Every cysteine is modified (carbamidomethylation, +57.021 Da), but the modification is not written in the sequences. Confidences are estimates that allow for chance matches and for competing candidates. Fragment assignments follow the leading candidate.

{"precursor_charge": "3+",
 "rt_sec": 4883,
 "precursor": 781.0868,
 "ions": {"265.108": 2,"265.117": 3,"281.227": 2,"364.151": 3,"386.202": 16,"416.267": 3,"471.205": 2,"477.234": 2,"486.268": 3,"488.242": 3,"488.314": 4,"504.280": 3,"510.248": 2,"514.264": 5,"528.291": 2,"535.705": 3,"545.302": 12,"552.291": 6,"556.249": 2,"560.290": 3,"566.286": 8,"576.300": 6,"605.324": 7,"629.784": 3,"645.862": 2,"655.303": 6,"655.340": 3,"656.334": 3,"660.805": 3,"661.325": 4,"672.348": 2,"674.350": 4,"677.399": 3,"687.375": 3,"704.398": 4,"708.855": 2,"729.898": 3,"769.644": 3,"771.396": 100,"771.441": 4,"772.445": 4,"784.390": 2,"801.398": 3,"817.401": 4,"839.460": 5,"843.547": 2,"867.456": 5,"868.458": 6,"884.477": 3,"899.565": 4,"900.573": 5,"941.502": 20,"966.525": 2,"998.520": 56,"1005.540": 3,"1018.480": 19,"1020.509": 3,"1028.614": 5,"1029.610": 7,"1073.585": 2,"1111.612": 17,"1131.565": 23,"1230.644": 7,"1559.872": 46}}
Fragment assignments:
| m/z | ion |
|---|---|
| 265.117 | b2 |
| 364.151 | internal YEA |
| 386.202 | y7^2+ |
| 477.234 | internal YEAL |
| 545.302 | y5 |
| 566.286 | b9^2+ |
| 655.340 | b5 |
| 656.334 | y6-H2O |
| 674.350 | y6 |
| 771.396 | y7 |
| 867.456 | y8-NH3 |
| 884.477 | y8 |
| 941.502 | y9 |
| 998.520 | y10 |
| 1018.480 | b8 |
| 1111.612 | y11 |
| 1131.565 | b9 |
| 1230.644 | b10 |
Peptide call: TYVYKYEALVLGGLPEEGLAR 99%
Modifications: none
Calculated mass: 2340.2365 Da
Matched intensity: 60%
Cleavages seen: 11 of 20

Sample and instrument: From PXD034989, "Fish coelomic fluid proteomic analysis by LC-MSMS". The proteins were cleaved with trypsin. Mass spectrometer used: timsTOF Pro.